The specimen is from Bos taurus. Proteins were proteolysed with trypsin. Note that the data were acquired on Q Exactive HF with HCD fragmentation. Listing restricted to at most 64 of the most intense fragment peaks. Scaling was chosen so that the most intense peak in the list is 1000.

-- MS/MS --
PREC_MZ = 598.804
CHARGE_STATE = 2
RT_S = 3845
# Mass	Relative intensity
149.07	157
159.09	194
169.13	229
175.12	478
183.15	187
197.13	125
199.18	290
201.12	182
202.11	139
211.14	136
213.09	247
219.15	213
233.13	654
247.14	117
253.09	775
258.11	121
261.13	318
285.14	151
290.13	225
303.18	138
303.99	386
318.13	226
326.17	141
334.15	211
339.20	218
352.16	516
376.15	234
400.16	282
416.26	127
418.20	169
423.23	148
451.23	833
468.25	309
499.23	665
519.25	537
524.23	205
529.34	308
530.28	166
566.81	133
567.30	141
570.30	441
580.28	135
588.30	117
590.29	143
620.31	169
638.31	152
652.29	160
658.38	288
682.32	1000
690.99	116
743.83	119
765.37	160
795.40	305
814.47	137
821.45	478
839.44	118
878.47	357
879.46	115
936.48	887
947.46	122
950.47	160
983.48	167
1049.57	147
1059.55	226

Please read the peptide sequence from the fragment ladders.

In neutral form, the 2+ precursor at m/z 598.804 has a mass of 1195.593 Da.

y ions, from the C-terminus, starting at water plus a proton (19.018):
y1 175.12: +156.10 = R
y2 303.18: +128.06 = Q
y3 416.26: +113.08 = L/I
y4 529.34: +113.08 = L/I
y5 658.38: +129.04 = E
y6 821.45: +163.07 = Y
y7 936.48: +115.03 = D
y8 1049.57: +113.09 = L/I
Intact peptide (MH+) less the final y ion: 147.03 = M(+15.99)

b ions in order from the N-terminus, measured from a proton (1.007):
b2 261.13: +260.12 = a gap that may be L/I + M(+15.99), or P + Y (this step gives no order)
b3 376.15: +115.02 = D

The sequence assigned to this spectrum is M[Oxidation]LDYELLQR, and its computed mass is 1195.591 Da. These steps cannot tell L from I.

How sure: 99%
Ions assigned: y1 at 175.12 | b2-CH4SO at 197.13 | a2 at 233.13 | b2 at 261.13 | y2 at 303.18 | b3 at 376.15 | y3 at 416.26 | y4 at 529.34 | parent-CH4SO++ at 566.81 | parent-CH4SO++ M+1 at 567.30 | parent-NH3++ at 590.29 | y5 at 658.38 | y6 at 821.45 | y7 at 936.48 | y8 at 1049.57
Likely interfering peptide: ETIPLQESTLYTQDR, charge 3, m/z 598.64; its peaks: y3 at 418.20 | y4 at 519.25 | y5 at 682.32 | y6 at 795.40 | y8 at 983.48